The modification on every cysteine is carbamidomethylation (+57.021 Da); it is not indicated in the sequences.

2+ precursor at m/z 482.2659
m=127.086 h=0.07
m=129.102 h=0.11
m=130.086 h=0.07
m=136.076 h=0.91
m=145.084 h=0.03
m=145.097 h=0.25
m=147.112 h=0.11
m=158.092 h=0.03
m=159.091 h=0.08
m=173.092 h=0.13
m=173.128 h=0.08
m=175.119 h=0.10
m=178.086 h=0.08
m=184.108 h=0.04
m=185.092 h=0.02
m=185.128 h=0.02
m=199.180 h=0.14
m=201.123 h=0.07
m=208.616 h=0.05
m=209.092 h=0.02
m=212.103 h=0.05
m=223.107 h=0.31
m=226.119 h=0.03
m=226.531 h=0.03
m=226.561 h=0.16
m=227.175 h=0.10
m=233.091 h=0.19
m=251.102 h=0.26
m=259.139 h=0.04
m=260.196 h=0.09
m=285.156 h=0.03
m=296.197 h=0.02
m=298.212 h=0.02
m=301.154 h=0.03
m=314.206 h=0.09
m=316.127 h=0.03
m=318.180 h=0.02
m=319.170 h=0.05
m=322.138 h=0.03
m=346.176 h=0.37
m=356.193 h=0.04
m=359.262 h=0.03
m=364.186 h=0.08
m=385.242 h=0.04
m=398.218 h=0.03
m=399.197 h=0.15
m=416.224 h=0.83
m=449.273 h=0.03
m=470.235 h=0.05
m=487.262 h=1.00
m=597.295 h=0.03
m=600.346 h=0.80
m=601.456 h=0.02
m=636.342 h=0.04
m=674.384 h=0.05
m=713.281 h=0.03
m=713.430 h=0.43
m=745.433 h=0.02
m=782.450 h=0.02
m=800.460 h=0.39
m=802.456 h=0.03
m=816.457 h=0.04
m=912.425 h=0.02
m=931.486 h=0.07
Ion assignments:
175.119 y1
319.170 y3
416.224 y4
208.616 y4++
487.262 y5
600.346 y6
713.430 y7
800.460 y8
251.102 b2
364.186 b3
158.092 y1-NH3
398.218 y4-H2O
399.197 y4-NH3
470.235 y5-NH3
782.450 y8-H2O
233.091 b2-H2O
346.176 b3-H2O
223.107 a2
173.128 int SL-CO
185.092 int PS
185.128 int LA
199.180 int LL-CO
201.123 int SL
227.175 int LL
296.197 int SLL-H2O
298.212 int LLA
314.206 int SLL
385.242 int SLLA
136.076 immonium Y
Likeliest peptide: YSLLAPSGR
Match confidence: almost certain
Modifications: none; Elemental formula: C43H70N12O13; Calculated monoisotopic mass: 962.5185 Da; Precursor mass error: -1.3 ppm; Explained intensity: 77%; Bonds covered: 7 of 8; Protein match: Nitroreductase (CBS1_09875, A0ABX5QUY7); Protein positions: 32-40; Precursor neutral mass: 962.517 Da; Order taken from the database: S7-G8
Probable second peptide in the scan: ATPNKDAAWEVLK [z=3] - y1 147.112, b2 173.092, y2 260.196, y3 359.262, y5 674.384, y7 816.457, y8 931.486

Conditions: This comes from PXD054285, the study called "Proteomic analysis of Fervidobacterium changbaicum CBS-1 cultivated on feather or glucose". The material is from Fervidobacterium changbaicum. Conditions of this sample: strain: CBS-1; genome: CP026721. Digestion was done with trypsin. What were the spectra measured on? Orbitrap Exploris 480.